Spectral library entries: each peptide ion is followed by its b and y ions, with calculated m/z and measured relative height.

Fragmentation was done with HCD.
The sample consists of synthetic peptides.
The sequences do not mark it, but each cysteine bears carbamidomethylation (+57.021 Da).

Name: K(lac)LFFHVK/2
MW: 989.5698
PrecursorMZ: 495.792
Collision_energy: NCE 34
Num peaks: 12
147.113 35 y1
246.181 18 y2
314.207 21 b2
373.205 7 b5²⁺
383.240 36 y3
461.276 20 b3
530.309 22 y4
608.344 5 b4
677.377 100 y5
745.403 14 b5
790.461 36 y6
844.472 3 b6

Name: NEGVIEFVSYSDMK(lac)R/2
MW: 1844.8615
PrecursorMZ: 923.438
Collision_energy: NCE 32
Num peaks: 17
175.119 30 y1
244.093 100 b2
301.114 95 b3
375.235 13 y2
400.183 52 b4
506.276 28 y3
621.302 14 y4
642.309 6 b6
708.334 30 y5
789.378 5 b7
836.382 1 b14²⁺
871.398 13 y6
888.446 5 b8
958.430 40 y7
1057.498 15 y8
1204.567 4 y9
1333.609 1 y10

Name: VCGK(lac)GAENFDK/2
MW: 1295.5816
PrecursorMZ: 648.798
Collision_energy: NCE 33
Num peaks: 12
147.113 17 y1
262.140 18 y2
317.128 33 b3
409.208 13 y3
490.738 5 y8²⁺
523.251 20 y4
574.265 3 b5
652.294 17 y5
723.331 15 y6
780.352 91 y7
980.468 20 y8
1037.490 100 y9

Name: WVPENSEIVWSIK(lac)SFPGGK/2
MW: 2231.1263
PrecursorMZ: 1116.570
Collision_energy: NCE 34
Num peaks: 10
147.113 33 y1
204.134 19 y2
358.208 100 y4
505.277 23 y5
592.309 25 y6
792.425 15 y7
992.541 22 y9
1043.518 13 b18²⁺
1178.620 32 y10
1277.689 23 y11

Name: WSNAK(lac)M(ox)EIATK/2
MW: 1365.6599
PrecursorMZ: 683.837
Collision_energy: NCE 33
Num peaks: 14
147.113 100 y1
248.160 32 y2
274.119 18 b2
319.198 38 y3
388.162 9 b3
432.282 28 y4
459.199 14 b4
561.324 20 y5
708.360 47 y6
908.476 38 y7
979.513 24 y8
1093.556 29 y9
1180.588 42 y10
1220.562 7 b10

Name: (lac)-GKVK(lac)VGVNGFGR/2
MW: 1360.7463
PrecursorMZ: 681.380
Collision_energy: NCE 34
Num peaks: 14
130.050 3 b1
175.119 26 y1
232.140 5 y2
258.145 87 b2
357.213 32 b3
436.230 16 y4
503.277 3 y9²⁺
550.273 17 y5
557.329 12 b4
649.342 9 y6
706.363 100 y7
805.432 77 y8
1005.548 78 y9
1104.616 61 y10

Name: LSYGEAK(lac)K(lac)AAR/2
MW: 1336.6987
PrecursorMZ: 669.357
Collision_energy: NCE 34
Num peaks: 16
175.119 20 y1
201.123 13 b2
246.156 12 y2
317.193 22 y3
394.735 3 y6²⁺
487.767 4 y8²⁺
517.309 33 y4
569.299 8 y9²⁺
621.288 2 b6
717.425 35 y5
788.462 64 y6
821.404 1 b7
917.505 29 y7
974.527 100 y8
1137.590 48 y9
1224.622 31 y10

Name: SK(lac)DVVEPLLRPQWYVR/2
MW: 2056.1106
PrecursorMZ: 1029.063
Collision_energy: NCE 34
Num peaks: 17
175.119 54 y1
274.187 4 y2
288.155 22 b2
403.182 59 b3
502.251 28 b4
601.319 5 b5
623.330 5 y4
664.385 100 y10²⁺
730.362 8 b6
778.441 4 y12²⁺
827.975 98 y13²⁺
848.441 30 y6
885.489 6 y14²⁺
892.473 4 b14²⁺
1209.684 13 b10
1327.763 7 y10
1883.006 11 b15